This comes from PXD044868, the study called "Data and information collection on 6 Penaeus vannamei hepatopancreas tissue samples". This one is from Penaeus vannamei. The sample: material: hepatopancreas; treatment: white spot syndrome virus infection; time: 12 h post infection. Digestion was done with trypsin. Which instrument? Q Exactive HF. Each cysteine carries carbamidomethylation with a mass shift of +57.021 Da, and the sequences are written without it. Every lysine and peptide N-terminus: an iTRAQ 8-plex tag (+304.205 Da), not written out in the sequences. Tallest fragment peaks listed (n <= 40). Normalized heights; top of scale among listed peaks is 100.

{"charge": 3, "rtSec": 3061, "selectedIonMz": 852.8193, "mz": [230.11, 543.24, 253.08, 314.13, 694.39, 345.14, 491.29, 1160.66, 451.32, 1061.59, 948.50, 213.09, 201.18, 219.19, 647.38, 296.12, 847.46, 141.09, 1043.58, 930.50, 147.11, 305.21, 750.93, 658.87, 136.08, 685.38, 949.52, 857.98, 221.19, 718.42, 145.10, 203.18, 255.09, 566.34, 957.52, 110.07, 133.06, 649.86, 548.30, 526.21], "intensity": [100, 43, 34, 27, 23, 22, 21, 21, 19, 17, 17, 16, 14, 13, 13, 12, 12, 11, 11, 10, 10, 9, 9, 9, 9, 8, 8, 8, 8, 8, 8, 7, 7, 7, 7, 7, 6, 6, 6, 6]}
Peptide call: KEDSFTAIVDYIDK
P(correct): 99%
Modified residues: only the fixed ones
Formula: C95[13C]21H186N25[15N]3O35
Precursor mass error: +4.3 ppm
Explained intensity: 22%
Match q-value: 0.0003
Source protein: Septin (C7M84_023431, A0A3R7QM24)
Position in protein: 59-72
Cleavage: one end was not made by the enzyme
Order taken from the database: K1-D3, S4-T6, Y11-I12
Labelled peaks: 136.08 immonium Y; 451.32 y1; 491.29 b3²⁺; 566.34 y2; 649.86 b6-H2O²⁺; 658.87 b6²⁺; 685.38 b7-H2O²⁺; 694.39 b7²⁺; 750.93 b8²⁺; 857.98 b10²⁺; 930.50 b11-H2O²⁺; 957.52 y5